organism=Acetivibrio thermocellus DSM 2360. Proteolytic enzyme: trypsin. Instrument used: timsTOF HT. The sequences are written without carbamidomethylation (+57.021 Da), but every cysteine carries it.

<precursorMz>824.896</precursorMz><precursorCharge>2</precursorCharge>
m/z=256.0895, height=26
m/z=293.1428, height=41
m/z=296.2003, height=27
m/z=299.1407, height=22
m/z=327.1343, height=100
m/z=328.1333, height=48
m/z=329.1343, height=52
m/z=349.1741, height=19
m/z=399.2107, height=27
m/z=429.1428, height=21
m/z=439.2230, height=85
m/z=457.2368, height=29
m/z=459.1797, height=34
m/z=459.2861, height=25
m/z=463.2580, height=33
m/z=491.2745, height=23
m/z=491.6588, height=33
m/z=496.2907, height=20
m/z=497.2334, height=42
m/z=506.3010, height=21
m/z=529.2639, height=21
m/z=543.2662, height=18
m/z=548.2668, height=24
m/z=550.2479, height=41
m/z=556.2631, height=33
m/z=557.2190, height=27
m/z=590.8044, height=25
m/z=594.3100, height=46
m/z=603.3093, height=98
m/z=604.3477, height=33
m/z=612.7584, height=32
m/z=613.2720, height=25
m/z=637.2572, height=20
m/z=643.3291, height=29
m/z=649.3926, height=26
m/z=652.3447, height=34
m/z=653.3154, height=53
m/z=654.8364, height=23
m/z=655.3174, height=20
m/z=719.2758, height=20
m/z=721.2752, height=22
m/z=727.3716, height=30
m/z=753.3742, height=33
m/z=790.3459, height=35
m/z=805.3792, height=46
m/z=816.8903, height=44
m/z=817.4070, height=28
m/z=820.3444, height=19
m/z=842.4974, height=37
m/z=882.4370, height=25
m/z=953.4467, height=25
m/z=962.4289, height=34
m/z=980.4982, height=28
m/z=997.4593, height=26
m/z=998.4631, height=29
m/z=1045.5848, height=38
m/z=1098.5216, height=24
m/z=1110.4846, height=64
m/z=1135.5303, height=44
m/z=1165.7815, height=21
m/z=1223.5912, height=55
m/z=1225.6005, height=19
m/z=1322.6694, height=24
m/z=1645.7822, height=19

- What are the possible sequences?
  YYVLNNETNVYEK (confidence 99%)

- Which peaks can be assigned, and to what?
  a2	299.1407
b2	327.1343
y3	439.2230
y11-NH3²⁺	653.3154
y6	753.3742
y7	882.4370
b8	997.4593
b8 M+1	998.4631
y9	1110.4846
y10	1223.5912
y11	1322.6694

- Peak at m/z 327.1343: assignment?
  It is b2 at m/z 327.1343: the first 2 residues (YY), charge 1+.

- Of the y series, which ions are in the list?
  y3, y6, y7, y9, y10 and y11.